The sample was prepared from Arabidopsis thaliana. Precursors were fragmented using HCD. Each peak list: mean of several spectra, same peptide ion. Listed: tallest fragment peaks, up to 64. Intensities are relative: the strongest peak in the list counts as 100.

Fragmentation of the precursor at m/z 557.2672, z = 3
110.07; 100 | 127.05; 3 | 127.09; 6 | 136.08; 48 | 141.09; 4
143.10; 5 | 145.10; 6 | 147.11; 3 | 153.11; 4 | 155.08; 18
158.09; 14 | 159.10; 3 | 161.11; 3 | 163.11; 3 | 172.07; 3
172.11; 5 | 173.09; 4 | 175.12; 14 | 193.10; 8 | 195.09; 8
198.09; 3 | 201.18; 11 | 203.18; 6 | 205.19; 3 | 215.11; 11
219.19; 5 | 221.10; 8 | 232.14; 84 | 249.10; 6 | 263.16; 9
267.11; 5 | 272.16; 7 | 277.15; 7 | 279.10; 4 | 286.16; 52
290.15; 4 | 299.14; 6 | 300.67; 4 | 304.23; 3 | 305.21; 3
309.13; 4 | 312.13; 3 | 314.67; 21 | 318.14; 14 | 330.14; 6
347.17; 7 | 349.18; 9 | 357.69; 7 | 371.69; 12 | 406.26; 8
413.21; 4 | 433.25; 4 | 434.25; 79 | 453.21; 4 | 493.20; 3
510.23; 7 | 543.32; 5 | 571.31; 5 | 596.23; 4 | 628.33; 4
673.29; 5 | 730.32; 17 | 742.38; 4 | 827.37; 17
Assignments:
  110.07 imm(H)
  127.09 int PG-28
  136.08 imm(Y)
  155.08 int PG
  158.09 y1-17
  172.07 int GN
  175.12 y1
  195.09 int HG
  215.11 y2-17
  232.14 y2
  277.15 b2-18^2+
  279.10 int YD
  286.16 b2^2+
  305.21 tag ion
  309.13 int HGN
  314.67 b3^2+
  318.14 int PGY
  330.14 y3-17
  347.17 y3
  371.69 b4^2+
  406.26 a1
  413.21 b5-18^2+
  434.25 b1
  493.20 y4-17
  510.23 y4
  543.32 a2
  571.31 b2
  596.23 int PGYYD
  628.33 b3
  673.29 y5
  730.32 y6
  742.38 b4
  827.37 y7
Leading candidate: (+304.21)-EHGNTPGYYDGR
How sure: high
Theoretical neutral mass: 1668.7799 Da; Cleavages seen: 11 of 11; Residues the ladder does not order: none